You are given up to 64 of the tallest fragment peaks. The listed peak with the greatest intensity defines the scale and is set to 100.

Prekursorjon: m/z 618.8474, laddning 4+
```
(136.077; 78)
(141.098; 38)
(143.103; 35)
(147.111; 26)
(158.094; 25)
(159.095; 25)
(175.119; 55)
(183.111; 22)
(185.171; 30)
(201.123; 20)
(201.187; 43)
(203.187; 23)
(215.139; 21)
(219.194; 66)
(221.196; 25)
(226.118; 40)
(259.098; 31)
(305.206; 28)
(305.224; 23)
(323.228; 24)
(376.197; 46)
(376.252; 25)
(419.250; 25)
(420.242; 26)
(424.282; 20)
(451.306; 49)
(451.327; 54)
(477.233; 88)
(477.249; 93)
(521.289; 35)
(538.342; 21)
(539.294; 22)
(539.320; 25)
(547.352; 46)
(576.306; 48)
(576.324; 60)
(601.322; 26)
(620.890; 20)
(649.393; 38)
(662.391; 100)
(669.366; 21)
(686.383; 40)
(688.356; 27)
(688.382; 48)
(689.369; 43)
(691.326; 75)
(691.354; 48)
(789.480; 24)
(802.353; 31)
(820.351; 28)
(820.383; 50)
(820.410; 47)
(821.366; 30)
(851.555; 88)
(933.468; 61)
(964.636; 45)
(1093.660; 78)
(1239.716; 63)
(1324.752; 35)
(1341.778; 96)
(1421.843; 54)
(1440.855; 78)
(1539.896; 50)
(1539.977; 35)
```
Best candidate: [iTRAQ8plex]-NK[iTRAQ8plex]LEFTVVLEDVTSNR
Reliability: 99%
Alternative assignments: none found
Molecular formula: C95[13C]14H182N28[15N]2O34; Calculated mass: 2471.3845 Da; Mass error: -9.7 ppm; Matched intensity: 41%; Cleavages seen: 14 of 15; Organism: Arachis hypogaea; Residues whose order the peaks leave open: S14-N15
Labelled peaks:
mz,ion
158.094,y1-NH3
175.119,y1
376.197,y3
419.250,b1
477.233,internal EFTV
477.249,y4
538.342,b4-H2O++
547.352,b4++
576.306,y5
620.890,b5++
662.391,b6-H2O++
691.326,y6
802.353,y7-H2O
820.383,y7
851.555,b2
933.468,y8
964.636,b3
1324.752,b6-NH3
1341.778,b6
1440.855,b7

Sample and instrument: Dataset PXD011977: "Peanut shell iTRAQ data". Origin (species): Arachis hypogaea. Experimental condition: run type: fraction series; material: shell; extract: high-pH reversed-phase peptide fraction; itraq channels: mixed treatment conditions. The sample was digested using trypsin. The mass spectrometer was TripleTOF 5600.